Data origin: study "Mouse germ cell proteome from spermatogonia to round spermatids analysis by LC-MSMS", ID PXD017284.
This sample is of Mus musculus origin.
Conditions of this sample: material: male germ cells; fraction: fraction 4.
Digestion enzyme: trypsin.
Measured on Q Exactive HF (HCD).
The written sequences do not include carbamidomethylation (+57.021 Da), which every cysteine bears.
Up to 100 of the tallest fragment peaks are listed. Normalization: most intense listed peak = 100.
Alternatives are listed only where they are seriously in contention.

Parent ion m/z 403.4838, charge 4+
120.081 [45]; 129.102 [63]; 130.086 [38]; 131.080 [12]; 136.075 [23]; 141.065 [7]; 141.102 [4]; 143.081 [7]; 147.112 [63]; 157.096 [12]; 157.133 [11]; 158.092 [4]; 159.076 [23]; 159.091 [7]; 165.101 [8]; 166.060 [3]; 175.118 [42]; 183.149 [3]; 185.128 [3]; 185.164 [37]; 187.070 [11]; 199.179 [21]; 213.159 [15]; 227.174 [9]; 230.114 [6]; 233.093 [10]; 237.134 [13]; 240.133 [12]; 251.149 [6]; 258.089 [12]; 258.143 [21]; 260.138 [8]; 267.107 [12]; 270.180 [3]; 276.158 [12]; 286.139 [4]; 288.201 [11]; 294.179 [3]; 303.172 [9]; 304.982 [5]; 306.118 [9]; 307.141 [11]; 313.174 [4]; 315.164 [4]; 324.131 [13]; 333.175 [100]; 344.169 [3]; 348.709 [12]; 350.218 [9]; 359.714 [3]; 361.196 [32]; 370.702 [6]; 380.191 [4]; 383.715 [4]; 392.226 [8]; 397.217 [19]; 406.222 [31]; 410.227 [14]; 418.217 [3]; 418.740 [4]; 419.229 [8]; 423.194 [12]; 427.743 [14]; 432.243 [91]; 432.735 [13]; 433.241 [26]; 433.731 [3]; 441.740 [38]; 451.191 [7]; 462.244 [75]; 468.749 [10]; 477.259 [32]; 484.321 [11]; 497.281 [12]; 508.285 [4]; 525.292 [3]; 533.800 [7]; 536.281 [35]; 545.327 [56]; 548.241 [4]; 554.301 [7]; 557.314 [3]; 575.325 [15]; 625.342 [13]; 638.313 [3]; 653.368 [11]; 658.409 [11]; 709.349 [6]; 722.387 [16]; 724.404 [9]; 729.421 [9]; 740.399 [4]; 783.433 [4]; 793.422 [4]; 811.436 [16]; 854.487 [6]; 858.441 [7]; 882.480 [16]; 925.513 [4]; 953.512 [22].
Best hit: KRPN[Deamidated]GVSAAALLVGEK (98%)
Modified residues: deamidation on N4
Chemical formula: C70H123N21O22
Calculated mass: 1609.9152 Da
Intensity explained: 58%
Backbone bonds with an ion: 11 of 15
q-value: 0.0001
From protein: Splicing factor C9orf78 homolog (Q3TQI7)
Residues: 42-57
Order taken from the database: K1-N4, G14-E15
Marked peaks:
ion	m/z
y3	333.175
y4	432.243
y1-H2O	129.102
y1	147.112
y5	545.327
y1-NH3	130.086
b9(2+)	441.740
LV-CO internal	185.164
b10(2+)	477.259
b8(2+)	406.222
SA internal	159.076
b10	953.512
y2-H2O	258.143
LL-CO internal	199.179
b8-H2O(2+)	397.217
b9	882.480
b8	811.436
b7-H2O	722.387
LV internal	213.159
b9-H2O(2+)	432.735
SA-CO internal	131.080
GV internal	157.096
b4	497.281
AL-CO internal	157.133
GE internal	187.070
y6	658.409
b6	653.368
b10-NH3(2+)	468.749
LL internal	227.174
AA internal	143.081
b11(2+)	533.800
SA-H2O internal	141.065
b5	554.301
b7(2+)	370.702
y9-NH3	854.487
SAA internal	230.114
a10	925.513
y3-H2O	315.164
b7	740.399
b8-H2O	793.422
VGE internal	286.139
b11-NH3(2+)	525.292
LVG internal	270.180
AL internal	185.128